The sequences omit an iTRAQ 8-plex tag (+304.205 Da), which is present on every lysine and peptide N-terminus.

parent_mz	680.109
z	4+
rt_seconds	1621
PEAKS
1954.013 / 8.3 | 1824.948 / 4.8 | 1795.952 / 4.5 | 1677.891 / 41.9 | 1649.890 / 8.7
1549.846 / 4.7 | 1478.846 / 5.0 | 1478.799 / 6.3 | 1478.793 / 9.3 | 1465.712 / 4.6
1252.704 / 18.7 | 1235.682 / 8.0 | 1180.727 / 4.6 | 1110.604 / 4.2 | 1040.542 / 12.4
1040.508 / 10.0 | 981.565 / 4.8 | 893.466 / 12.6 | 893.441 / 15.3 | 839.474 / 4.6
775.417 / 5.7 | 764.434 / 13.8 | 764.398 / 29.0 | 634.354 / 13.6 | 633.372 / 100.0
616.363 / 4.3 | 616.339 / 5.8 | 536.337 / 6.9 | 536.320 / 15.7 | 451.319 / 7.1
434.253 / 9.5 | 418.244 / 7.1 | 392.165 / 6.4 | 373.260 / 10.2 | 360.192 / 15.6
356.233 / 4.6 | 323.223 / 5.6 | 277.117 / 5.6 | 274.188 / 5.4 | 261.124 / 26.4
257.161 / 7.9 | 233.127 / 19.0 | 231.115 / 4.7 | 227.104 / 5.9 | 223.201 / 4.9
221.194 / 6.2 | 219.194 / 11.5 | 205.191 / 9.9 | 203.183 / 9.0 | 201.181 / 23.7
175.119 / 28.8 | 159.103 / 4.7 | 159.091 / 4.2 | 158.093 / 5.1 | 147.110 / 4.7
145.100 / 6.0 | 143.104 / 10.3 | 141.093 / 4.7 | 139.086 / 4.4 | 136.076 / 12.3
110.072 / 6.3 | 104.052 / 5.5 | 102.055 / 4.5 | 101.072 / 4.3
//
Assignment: EKDRDPEAQFEMPYVVR, probability 99%
Mods: only the fixed ones
Formula: C106[13C]14H189N31[15N]2O36S
Share of listed intensity explained: 66%
Backbone bonds with an ion: 13 of 16
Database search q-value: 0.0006
Precursor neutral mass: 2716.407 Da
Order taken from the database: K2-D3, R4-D5, P6-E7
Peak annotations:
175.119: y1
274.188: y2
373.260: y3
536.320: y4
633.372: y5
764.398: y6
893.466: y7
1040.508: y8
1465.712: y12
434.253: b1
981.565: b3
1252.704: b5
418.244: b5^3
1478.799: b7
1549.846: b8
775.417: b8^2
1677.891: b9
1824.948: b10
1954.013: b11
158.093: y1-17
257.161: y2-17
356.233: y3-17
616.339: y5-17
1235.682: b5-17
227.104: internal PE
233.127: internal PY-28
261.124: internal PY
277.117: internal FE
360.192: internal PYV
392.165: internal MPY
101.072: imm Q
102.055: imm E
104.052: imm M
136.076: imm Y

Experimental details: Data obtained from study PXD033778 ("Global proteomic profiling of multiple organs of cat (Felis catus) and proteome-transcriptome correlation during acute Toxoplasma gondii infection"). The sample is from Felis catus. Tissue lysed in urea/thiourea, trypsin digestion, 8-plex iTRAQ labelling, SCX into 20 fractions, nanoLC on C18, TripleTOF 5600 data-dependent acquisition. Protein cleavage by trypsin. Run on TripleTOF 5600.